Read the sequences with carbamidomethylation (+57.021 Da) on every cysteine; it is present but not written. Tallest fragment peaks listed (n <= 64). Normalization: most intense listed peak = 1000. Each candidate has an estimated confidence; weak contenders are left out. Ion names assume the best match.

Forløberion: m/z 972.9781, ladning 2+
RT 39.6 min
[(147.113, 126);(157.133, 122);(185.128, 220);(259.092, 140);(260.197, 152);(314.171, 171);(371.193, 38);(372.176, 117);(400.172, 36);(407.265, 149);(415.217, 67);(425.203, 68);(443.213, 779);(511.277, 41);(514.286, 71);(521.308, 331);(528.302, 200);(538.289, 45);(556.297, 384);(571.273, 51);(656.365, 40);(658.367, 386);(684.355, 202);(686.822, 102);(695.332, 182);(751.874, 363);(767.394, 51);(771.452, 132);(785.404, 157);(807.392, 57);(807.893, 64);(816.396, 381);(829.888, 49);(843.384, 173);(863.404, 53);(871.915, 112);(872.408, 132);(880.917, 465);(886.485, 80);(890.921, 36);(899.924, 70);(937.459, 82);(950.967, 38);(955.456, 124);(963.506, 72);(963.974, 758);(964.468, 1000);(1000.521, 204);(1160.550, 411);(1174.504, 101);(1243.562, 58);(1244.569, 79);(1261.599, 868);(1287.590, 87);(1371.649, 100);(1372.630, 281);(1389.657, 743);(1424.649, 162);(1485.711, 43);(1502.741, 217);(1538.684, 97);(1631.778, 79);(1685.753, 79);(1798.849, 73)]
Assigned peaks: y1 +K 147.113, y2 +L 260.197, y3 +F 407.265, y4 +N 521.308, y5 +H 658.367, y6 +I 771.452, y7 +D 886.485, y8 +N 1000.521, y9 +C 1160.550, y10 +T 1261.599, y11 +Q 1389.657, y11^2 695.332, y12 +I 1502.741, y12^2 751.874, y13 +E 1631.778, y13^2 816.396, y14^2 +E 880.917, y15^2 +L 937.459, b2 +AL 185.128, b3 +E 314.171, b4 +E 443.213, b5 +I 556.297, b6 +Q 684.355, b7 +T 785.404, b10 +CND 1174.504, b11 +I 1287.590, b12 +H 1424.649, b13 +N 1538.684, b14 +F 1685.753, b14^2 843.384, b15 +L 1798.849, b15^2 899.924, y10-NH3 1244.569, y11-H2O 1371.649, y11-NH3 1372.630, y11-NH3^2 686.822, y12-NH3 1485.711, y13-H2O^2 807.392, y14-H2O^2 871.915, y14-NH3^2 872.408, b4-H2O 425.203, b5-H2O 538.289, b7-H2O 767.394, b15-H2O^2 890.921, a2 157.133, a4 415.217, a5 528.302, a6 656.365, prec-H2O^2 963.974, prec-NH3^2 964.468, internal EE 259.092, internal EIQ 371.193, internal LEE 372.176, y13-H2O^2 M+1 807.893
Top hit: ALEEIQTCNDIHNFLK, probability 0.99
Share of listed intensity explained: 95%
Precursor neutral mass: 1943.942 Da
Residues the ladder does not order: none

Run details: Sample conditions: run type: standard. Note that fragmentation was by HCD. No biological sample was used; the peptides were synthesised.